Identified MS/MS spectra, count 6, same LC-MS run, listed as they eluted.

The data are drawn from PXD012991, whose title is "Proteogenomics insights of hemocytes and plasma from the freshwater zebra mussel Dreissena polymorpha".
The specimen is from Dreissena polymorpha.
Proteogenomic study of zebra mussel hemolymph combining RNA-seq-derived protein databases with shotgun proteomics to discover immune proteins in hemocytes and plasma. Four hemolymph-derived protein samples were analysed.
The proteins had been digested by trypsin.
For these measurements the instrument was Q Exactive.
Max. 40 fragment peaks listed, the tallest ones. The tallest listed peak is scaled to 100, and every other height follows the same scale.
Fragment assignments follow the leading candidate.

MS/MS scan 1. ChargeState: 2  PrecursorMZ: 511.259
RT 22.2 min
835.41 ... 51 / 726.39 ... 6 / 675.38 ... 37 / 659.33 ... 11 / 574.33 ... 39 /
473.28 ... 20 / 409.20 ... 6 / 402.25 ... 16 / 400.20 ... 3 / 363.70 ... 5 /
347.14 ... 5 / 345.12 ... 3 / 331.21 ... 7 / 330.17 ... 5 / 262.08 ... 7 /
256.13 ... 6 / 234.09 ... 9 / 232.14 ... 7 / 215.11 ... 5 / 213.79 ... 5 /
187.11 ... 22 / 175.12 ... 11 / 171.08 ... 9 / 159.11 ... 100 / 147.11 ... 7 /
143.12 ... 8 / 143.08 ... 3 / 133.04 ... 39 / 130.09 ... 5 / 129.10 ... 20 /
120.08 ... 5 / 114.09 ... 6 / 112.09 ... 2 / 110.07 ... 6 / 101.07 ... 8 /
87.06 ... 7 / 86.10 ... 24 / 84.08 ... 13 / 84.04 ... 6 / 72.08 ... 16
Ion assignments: 72.08 = imm(V) | 112.09 = imm(R-NH3) | 133.04 = imm(C(cam)) | 143.08 = AA internal | 159.11 = a2 | 175.12 = y1 | 187.11 = b2 | 215.11 = y2-NH3 | 232.14 = y2 | 234.09 = C[Carbamidomethyl]T-CO internal | 262.08 = C[Carbamidomethyl]T internal | 331.21 = y3 | 347.14 = b3 | 402.25 = y4 | 409.20 = y8-H2O 2+ | 473.28 = y5 | 574.33 = y6 | 675.38 = y7 | 835.41 = y8
Leading candidate: SVC[Carbamidomethyl]TTAAVGR, probability 99%
Calculated monoisotopic mass: 1020.5022 Da
Intensity explained: 70%
From protein: Salivary lipocalin (DPMN_165829, A0A9D4IX11)
Residues: 110-119
Residues the ladder does not order: S1-V2

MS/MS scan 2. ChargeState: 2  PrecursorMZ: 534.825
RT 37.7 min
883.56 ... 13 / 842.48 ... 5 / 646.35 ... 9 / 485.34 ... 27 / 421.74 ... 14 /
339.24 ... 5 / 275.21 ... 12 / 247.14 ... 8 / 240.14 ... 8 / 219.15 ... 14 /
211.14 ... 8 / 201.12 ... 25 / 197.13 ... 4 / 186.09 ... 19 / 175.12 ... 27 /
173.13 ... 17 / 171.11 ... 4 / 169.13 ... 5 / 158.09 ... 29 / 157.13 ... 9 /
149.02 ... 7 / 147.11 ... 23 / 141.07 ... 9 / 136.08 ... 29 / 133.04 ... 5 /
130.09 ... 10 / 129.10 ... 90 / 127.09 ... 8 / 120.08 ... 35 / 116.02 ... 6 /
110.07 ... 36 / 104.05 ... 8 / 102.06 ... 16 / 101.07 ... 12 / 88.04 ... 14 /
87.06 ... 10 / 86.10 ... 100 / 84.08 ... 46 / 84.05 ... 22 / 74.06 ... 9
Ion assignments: 84.08 = imm(K-NH3) | 86.10 = imm(L/I) | 87.06 = a1 | 88.04 = imm(D) | 129.10 = y1-H2O | 130.09 = y1-NH3 | 147.11 = y1 | 158.09 = a2 | 186.09 = b2 | 275.21 = y2 | 339.24 = PIK internal | 485.34 = y4 | 883.56 = y8
Leading candidate: NADGLLPIKK, probability 90%
Calculated monoisotopic mass: 1067.6339 Da
Intensity explained: 53%
From protein: Fibronectin type III-like domain-containing protein (DPMN_050007, A0A9D4HLU8)
Residues: 385-394
Residues the ladder does not order: N1-A2, D3-L6, P7-I8

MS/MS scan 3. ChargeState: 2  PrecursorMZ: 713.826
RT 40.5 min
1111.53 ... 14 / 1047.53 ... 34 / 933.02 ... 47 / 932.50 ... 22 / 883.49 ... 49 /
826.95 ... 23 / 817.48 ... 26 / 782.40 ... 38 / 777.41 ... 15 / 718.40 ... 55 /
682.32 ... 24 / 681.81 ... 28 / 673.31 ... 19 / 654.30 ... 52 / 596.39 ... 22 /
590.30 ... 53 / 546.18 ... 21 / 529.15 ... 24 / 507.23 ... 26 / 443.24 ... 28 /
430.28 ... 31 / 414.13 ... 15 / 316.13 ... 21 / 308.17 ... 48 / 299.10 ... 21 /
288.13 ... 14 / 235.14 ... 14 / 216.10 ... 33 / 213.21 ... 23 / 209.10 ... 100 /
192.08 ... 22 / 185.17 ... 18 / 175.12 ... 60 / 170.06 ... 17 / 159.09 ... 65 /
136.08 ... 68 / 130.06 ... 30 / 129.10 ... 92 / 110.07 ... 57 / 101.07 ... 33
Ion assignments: 101.07 = imm(Q) | 159.09 = imm(W) | 175.12 = y1 | 288.13 = a2 | 316.13 = b2 | 443.24 = y4-CH4SO | 507.23 = y4 | 546.18 = b4 | 590.30 = y5-CH4SO | 654.30 = y5 | 718.40 = y6-CH4SO | 782.40 = y6 | 932.50 = y8-CH4SO | 1047.53 = y9-CH4SO | 1111.53 = y9
Leading candidate: WEDDVKFGM[Oxidation]QR, probability 99%
Calculated monoisotopic mass: 1425.6347 Da
Intensity explained: 38%
From protein: Lipoxygenase domain-containing protein (DPMN_013206, A0A9D4S276)
Residues: 162-172
Residues the ladder does not order: W1-E2, G8-Q10

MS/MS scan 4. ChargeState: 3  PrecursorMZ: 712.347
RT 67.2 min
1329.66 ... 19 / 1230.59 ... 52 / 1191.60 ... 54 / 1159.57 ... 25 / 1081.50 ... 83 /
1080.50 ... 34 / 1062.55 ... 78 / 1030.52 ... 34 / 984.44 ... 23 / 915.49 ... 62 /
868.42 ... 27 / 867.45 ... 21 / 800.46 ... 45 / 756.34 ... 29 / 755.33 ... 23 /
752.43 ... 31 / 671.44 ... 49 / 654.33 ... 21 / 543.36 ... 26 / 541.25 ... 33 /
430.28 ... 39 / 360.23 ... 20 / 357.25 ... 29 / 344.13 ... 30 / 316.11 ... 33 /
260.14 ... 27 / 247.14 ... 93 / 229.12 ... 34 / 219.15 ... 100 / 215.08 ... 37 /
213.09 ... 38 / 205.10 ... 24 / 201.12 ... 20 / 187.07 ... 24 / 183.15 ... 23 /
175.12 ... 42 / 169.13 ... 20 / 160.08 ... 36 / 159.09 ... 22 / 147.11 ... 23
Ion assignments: 147.11 = y1 | 219.15 = a2 | 247.14 = b2 | 316.11 = GEE internal | 360.23 = b3 | 752.43 = y7 | 867.45 = y8 | 1030.52 = y9 | 1159.57 = y10 | 1230.59 = y11 | 1329.66 = y12
Leading candidate: VFLMGEEVAEYDGAYKVSK, probability 90%
Calculated monoisotopic mass: 2134.0293 Da
Intensity explained: 30%
From protein: Pyruvate dehydrogenase E1 component subunit beta (DPMN_000470, A0A9D4MHE8)
Residues: 53-71
Residues the ladder does not order: V1-F2, M4-E7, G13-S18

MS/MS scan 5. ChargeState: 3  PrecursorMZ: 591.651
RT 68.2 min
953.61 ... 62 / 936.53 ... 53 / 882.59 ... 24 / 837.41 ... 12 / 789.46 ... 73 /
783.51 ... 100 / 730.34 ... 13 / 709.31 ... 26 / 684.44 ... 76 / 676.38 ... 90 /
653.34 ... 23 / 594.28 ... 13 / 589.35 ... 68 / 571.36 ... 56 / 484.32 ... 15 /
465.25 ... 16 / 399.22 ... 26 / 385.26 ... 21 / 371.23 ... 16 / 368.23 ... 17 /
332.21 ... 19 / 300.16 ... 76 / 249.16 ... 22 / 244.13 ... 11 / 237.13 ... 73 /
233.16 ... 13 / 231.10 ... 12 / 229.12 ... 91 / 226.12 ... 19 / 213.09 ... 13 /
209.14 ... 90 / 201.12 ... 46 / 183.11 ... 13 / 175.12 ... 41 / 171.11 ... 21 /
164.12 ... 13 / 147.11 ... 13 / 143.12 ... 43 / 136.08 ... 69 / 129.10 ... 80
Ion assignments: 175.12 = y1 | 209.14 = a2 | 237.13 = b2 | 332.21 = b3-H2O | 465.25 = b4 | 589.35 = y5 | 594.28 = b5 | 676.38 = y6 | 709.31 = b6 | 789.46 = y7 | 837.41 = b7 | 936.53 = y8
Leading candidate: HVLDEDKFLSPFGLR, probability 99%
Calculated monoisotopic mass: 1771.9257 Da
Intensity explained: 36%
From protein: Mannosylglycerate hydrolase MGH1-like glycoside hydrolase domain-containing protein (DPMN_008827, A0A9D4MVV2)
Residues: 754-768
Residues the ladder does not order: H1-V2, L3-D4, P11-L14

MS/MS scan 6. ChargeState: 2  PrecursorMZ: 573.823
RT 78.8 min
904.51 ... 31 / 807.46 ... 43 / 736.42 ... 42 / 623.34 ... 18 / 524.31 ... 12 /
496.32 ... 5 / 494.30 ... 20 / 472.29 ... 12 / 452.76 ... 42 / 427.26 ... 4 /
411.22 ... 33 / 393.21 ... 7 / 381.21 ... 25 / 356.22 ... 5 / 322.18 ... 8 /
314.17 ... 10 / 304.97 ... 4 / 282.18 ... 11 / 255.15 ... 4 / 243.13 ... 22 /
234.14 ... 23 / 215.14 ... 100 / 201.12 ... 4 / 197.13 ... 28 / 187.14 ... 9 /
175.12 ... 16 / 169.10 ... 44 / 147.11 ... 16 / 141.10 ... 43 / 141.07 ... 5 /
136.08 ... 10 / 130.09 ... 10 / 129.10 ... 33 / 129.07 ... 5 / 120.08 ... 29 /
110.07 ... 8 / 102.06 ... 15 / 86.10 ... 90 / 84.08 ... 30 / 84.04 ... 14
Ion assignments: 84.04 = imm(E-H2O) | 84.08 = imm(K-NH3) | 86.10 = imm(L/I) | 102.06 = a1 | 120.08 = imm(F) | 129.10 = y1-H2O | 130.09 = y1-NH3 | 141.10 = PA-CO internal | 147.11 = y1 | 169.10 = PA internal | 215.14 = a2 | 234.14 = y2 | 243.13 = b2 | 282.18 = LPA internal | 314.17 = ALE internal | 322.18 = b3-H2O | 356.22 = LEI internal | 381.21 = y3 | 393.21 = b4-H2O | 411.22 = b4 | 427.26 = ALEI internal | 452.76 = y8 2+ | 494.30 = y4 | 496.32 = a5 | 524.31 = b5 | 623.34 = y5 | 736.42 = y6 | 807.46 = y7 | 904.51 = y8
Leading candidate: ELPALEIFSK, probability 99%
Calculated monoisotopic mass: 1145.6332 Da
Intensity explained: 88%
From protein: Uncharacterized protein (DPMN_176534, A0A9D4E731)
Residues: 117-126
Residues the ladder does not order: E1-L2